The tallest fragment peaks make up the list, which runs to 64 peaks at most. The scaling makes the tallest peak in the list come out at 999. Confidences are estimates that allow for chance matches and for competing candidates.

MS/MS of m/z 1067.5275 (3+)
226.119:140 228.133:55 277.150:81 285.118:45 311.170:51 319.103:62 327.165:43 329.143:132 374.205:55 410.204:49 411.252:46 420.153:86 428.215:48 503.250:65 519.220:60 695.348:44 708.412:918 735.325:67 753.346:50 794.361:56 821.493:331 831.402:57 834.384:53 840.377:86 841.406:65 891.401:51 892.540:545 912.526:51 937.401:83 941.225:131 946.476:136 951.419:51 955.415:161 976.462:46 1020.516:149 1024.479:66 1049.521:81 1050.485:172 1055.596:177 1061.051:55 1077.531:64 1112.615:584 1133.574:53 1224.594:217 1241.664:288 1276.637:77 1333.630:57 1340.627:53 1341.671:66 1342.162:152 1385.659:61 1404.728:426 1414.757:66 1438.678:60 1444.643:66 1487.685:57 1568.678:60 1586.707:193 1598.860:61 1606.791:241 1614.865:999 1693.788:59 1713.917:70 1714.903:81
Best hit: TTGC[+57.0215]VLDSGDGVSHTVPIYEGYALPH[+15.9949]AVIR
Match confidence: 0.30
Close rivals: TTGC[+57.0215]VLDSGDGVSHTVPIYEGYALP[+15.9949]HAVIR, 0.05
Neutral mass: 3199.561 Da
Matched peaks under the best match: [(319.103, "int. TGC[+57.0215]"), (329.143, "int. GDGV"), (374.205, "int. PIY"), (411.252, "y7^2"), (420.153, "b4"), (503.250, "int. PIYE"), (519.220, "b5"), (708.412, "y6"), (735.325, "b15-H2O^2"), (821.493, "y7"), (892.540, "y8"), (1055.596, "y9"), (1061.051, "y19-NH3^2"), (1112.615, "y10"), (1241.664, "y11"), (1276.637, "y24-NH3^2"), (1341.671, "y25^2"), (1342.162, "y25^2 M+1"), (1404.728, "y12"), (1568.678, "b16-H2O"), (1586.707, "b16"), (1614.865, "y14"), (1713.917, "y15")]

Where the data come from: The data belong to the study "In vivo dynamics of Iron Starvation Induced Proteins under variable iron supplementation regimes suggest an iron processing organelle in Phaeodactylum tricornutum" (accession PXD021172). Taxonomy: Phaeodactylum tricornutum. Sample details: material: cells. Protease: trypsin. Acquisition instrument: Q Exactive Plus.